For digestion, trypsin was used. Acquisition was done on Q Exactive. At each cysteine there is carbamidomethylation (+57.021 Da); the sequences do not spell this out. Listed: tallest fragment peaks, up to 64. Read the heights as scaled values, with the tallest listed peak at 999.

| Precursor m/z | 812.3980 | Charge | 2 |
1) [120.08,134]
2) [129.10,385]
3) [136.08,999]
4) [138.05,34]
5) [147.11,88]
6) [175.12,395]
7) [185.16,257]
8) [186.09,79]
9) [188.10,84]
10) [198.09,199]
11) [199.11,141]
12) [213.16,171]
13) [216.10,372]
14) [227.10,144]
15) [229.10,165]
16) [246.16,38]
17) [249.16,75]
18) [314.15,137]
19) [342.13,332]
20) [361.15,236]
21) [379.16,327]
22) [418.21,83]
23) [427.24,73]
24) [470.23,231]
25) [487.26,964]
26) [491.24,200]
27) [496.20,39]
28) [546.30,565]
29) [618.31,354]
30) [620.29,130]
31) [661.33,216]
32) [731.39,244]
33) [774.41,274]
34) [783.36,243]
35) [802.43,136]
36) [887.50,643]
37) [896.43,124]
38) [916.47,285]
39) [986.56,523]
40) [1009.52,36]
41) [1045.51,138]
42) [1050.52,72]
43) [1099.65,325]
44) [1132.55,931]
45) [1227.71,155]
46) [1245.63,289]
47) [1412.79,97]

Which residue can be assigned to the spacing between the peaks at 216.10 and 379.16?
The residue mass of tyrosine (Y) is 163.06, which matches the gap of 163.06.

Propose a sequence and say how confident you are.
NTYISENALMPGSAR
Confidence: 0.90

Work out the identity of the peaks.
175.12 = y1, 246.16 = y2, 487.26 = y5, 618.31 = y6, 731.39 = y7, 802.43 = y8, 916.47 = y9, 1045.51 = y10, 1132.55 = y11, 1245.63 = y12, 216.10 = b2, 379.16 = b3, 470.23 = y5-NH3, 198.09 = b2-H2O, 361.15 = b3-H2O, 188.10 = a2, 186.09 = int(NA), 229.10 = int(MP), 136.08 = immonium Y

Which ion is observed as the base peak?
The peak at m/z 136.08 is the ion immonium Y, which here means the immonium ion of tyrosine.

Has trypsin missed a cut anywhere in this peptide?
No missed sites.

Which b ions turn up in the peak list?
b2 and b3.

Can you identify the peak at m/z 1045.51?
At m/z 1045.51: y10, corresponding to the last 10 residues (ENALMPGSAR), charge 1+.